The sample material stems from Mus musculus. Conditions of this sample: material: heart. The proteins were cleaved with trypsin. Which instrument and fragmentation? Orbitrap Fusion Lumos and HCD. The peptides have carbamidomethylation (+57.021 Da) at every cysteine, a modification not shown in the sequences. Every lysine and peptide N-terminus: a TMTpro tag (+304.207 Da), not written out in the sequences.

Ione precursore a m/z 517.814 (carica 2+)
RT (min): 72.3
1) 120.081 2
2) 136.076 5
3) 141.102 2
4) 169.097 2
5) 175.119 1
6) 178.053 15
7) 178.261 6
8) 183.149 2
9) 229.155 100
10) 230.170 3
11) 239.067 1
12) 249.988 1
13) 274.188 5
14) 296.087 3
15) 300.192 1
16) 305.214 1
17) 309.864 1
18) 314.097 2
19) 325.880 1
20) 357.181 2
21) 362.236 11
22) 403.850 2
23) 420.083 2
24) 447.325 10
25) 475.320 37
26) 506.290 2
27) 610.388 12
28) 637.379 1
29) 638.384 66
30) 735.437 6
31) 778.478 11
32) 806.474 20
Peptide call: GLYPAPL 0.90
Modifications: only the fixed ones; Chemical formula: C44[13C]7H80N8[15N]2O12; Share of listed intensity explained: 85%; Bonds covered: 5 of 6; Neutral mass: 1033.613 Da; Residues the ladder does not order: P6-L7
Assignments:
mz,ion
229.155,y2+ +PL
300.192,y3+ +A
362.236,b1+ +G
475.320,b2+ +L
638.384,b3+ +Y
735.437,b4+ +P
806.474,b5+ +A
447.325,a2+
610.388,a3+
778.478,a5+
141.102,int PA-CO
169.097,int PA
136.076,imm(Y)
305.214,intact tag